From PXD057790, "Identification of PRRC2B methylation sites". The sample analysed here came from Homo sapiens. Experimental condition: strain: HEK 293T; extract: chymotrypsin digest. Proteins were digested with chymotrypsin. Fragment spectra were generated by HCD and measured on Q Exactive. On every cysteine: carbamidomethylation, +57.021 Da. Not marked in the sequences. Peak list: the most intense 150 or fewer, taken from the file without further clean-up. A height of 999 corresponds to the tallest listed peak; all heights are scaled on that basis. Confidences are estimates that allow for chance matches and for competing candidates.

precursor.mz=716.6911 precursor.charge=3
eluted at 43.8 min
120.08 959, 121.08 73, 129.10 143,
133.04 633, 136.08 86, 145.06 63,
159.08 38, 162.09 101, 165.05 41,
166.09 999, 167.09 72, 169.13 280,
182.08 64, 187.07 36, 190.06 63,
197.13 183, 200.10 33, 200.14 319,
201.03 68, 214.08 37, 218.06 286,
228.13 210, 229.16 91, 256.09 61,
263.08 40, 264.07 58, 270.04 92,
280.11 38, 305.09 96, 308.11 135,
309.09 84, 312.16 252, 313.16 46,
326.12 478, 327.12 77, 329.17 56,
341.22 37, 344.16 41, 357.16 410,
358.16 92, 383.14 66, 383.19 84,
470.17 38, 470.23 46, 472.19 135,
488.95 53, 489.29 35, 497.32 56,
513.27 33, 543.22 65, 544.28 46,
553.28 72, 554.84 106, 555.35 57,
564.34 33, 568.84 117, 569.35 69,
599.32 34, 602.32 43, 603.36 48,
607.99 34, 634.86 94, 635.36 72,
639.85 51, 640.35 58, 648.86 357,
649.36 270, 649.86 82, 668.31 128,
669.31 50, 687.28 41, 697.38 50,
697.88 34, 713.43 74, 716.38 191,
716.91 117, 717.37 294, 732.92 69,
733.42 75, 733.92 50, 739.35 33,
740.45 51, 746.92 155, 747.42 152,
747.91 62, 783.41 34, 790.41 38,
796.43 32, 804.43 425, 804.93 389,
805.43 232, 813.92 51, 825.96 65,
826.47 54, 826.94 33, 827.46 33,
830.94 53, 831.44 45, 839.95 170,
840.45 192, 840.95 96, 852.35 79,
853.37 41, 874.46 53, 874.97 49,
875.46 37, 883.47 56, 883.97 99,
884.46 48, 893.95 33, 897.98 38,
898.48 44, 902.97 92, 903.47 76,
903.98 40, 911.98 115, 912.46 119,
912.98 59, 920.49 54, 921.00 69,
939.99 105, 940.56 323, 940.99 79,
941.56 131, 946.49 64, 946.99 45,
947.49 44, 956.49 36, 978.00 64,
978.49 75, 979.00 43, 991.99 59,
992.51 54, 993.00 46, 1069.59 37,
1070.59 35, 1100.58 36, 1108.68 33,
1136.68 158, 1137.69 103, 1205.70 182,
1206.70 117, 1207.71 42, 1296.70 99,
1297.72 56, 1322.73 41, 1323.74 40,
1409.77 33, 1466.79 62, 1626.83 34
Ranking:
- NIIRKDSLPVCPVDASGCF - 99%
Mods: only the fixed ones
Calculated mass: 2147.0503 Da
Mass error: +0.5 ppm
Cleavages seen: 13 of 18
Order taken from the database: N1-I2, K5-L8, P9-V10
Assignments: {"166.09": "y1", "326.12": "y2", "383.14": "y3", "470.17": "y4", "852.35": "y8", "228.13": "b2", "341.22": "b3", "497.32": "b4", "940.56": "b8", "1136.68": "b10", "568.84": "b10^2", "1296.70": "b11", "648.86": "b11^2", "697.38": "b12^2", "746.92": "b13^2", "804.43": "b14^2", "839.95": "b15^2", "883.47": "b16^2", "911.98": "b17^2", "991.99": "b18^2", "308.11": "y2-H2O", "639.85": "b11-H2O^2", "640.35": "b11-NH3^2", "830.94": "b15-H2O^2", "874.46": "b16-H2O^2", "902.97": "b17-H2O^2", "200.14": "a2", "1108.68": "a10", "145.06": "int(SG)", "159.08": "int(AS)", "169.13": "int(PV-CO)", "187.07": "int(DA)", "190.06": "int(GC-CO)", "197.13": "int(PV)", "218.06": "int(GC)", "305.09": "int(SGC)", "312.16": "int(PVD)", "357.16": "int(PVC)", "383.19": "int(PVDA)", "472.19": "int(CPVD)", "553.28": "int(PVCPV)", "668.31": "int(PVCPVD)", "120.08": "immonium F", "133.04": "immonium C(cam)", "121.08": "immonium F isotope", "167.09": "y1 isotope", "313.16": "int(PVD) isotope", "327.12": "y2 isotope", "358.16": "int(PVC) isotope", "569.35": "b10^2 isotope", "649.36": "b11^2 isotope", "649.86": "b11^2 2nd isotope", "669.31": "int(PVCPVD) isotope", "697.88": "b12^2 isotope", "747.42": "b13^2 isotope", "804.93": "b14^2 isotope", "805.43": "b14^2 2nd isotope", "831.44": "b15-H2O^2 isotope", "840.45": "b15^2 isotope", "840.95": "b15^2 2nd isotope", "874.97": "b16-H2O^2 isotope", "883.97": "b16^2 isotope", "884.46": "b16^2 2nd isotope", "903.47": "b17-H2O^2 isotope", "903.98": "b17-H2O^2 2nd isotope", "941.56": "b8 isotope", "1137.69": "b10 isotope"}